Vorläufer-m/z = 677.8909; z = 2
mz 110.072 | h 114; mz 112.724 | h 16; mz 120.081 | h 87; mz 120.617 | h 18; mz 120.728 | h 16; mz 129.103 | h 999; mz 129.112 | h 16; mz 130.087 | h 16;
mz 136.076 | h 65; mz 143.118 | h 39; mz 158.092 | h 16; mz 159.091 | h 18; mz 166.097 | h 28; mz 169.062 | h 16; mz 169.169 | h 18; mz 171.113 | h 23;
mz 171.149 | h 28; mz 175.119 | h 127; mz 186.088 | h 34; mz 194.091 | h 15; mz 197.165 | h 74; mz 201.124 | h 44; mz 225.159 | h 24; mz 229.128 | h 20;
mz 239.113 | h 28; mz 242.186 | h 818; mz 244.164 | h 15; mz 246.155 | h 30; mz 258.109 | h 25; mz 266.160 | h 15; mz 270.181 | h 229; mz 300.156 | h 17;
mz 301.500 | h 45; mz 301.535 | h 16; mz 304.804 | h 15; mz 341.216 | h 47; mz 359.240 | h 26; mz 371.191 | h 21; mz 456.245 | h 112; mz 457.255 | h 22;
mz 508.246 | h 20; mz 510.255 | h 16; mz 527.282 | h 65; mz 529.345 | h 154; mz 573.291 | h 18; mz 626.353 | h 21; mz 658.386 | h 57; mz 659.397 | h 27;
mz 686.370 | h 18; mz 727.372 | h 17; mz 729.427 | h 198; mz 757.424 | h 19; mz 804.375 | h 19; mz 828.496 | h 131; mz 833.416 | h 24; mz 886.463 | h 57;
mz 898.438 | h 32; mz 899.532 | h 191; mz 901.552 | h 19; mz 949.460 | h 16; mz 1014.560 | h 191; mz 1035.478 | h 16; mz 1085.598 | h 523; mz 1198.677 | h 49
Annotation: 175.12 [y1 +R]; 246.16 [y2 +A]; 359.24 [y3 +I]; 529.35 [y5 +GL]; 658.39 [y6 +E]; 729.43 [y7 +A]; 828.50 [y8 +V]; 899.53 [y9 +A]; 1014.56 [y10 +D]; 1085.60 [y11 +A]; 1198.68 [y12 +I]; 270.18 [b2 +[+57.0215]-VI]; 341.22 [b3 +A]; 456.25 [b4 +D]; 527.28 [b5 +A]; 626.35 [b6 +V]; 158.09 [y1-NH3]; 229.13 [y2-NH3]; 129.10 [a1]; 242.19 [a2]; 143.12 [int AV-CO]; 171.11 [int AV]; 258.11 [int ADA]; 300.16 [int IAD]; 371.19 [int IADA]; 129.11 [imm R]
Putative peptide: [+57.0215]-VIADAVAEGLIAR (confidence 80%)

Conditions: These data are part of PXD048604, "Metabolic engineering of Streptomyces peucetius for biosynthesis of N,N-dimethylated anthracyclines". The biological source of the sample is Streptomyces peucetius subsp. caesius. The digestion used trypsin. Instrument: Q Exactive HF; fragmentation: HCD.